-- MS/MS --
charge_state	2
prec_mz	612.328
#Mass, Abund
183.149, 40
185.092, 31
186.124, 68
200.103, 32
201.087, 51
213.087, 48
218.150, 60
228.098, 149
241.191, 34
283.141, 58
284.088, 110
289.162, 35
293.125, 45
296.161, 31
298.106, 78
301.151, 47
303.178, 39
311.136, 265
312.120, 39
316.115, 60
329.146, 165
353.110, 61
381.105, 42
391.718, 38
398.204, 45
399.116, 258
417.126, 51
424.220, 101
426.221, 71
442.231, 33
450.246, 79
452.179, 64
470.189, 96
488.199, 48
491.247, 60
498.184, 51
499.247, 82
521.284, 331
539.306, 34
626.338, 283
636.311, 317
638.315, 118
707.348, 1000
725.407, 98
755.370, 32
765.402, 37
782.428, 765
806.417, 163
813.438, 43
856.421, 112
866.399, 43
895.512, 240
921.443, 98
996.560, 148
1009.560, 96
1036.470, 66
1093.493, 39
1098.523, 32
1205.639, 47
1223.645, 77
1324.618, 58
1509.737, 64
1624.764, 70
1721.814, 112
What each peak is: 289.162 [y2 +NR] | 426.221 [y3 +H] | 539.306 [y4 +I] | 626.338 [y5 +S] | 725.407 [y6 +V] | 782.428 [y7 +G] | 391.718 [y7 2+] | 895.512 [y8 +L] | 996.560 [y9 +T] | 228.098 [b2 +[+27.9949]-AQ] | 329.146 [b3 +T] | 442.231 [b4 +L] | 499.247 [b5 +G] | 765.402 [y7-NH3] | 311.136 [b3-H2O] | 312.120 [b3-NH3] | 424.220 [b4-H2O] | 200.103 [a2] | 301.151 [a3] | 1223.645 [precursor]
Best hit: [+27.9949]-AQTLGVSIHNR
Probability: 0.85
Lower-ranked matches: other 0.15
Formula: C51H86N18O17 | Theoretical neutral mass: 1222.6418 Da | Bond coverage: 8 of 10 | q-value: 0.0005 | Protein's organism: Saccharomyces cerevisiae | Observed mass: 1222.641 Da

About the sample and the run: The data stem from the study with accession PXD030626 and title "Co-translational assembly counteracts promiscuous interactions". The biological material was derived from Saccharomyces cerevisiae. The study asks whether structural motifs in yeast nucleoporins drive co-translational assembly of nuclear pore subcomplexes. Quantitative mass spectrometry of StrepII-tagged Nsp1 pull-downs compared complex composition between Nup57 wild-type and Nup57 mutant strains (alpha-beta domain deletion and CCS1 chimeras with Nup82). Sample details: material: affinity pull-down eluate. Cleavage enzyme: trypsin. Acquisition instrument: Orbitrap Fusion Lumos. Multiply charged fragments may be listed at their singly charged m/z, since the data were charge-deconvoluted.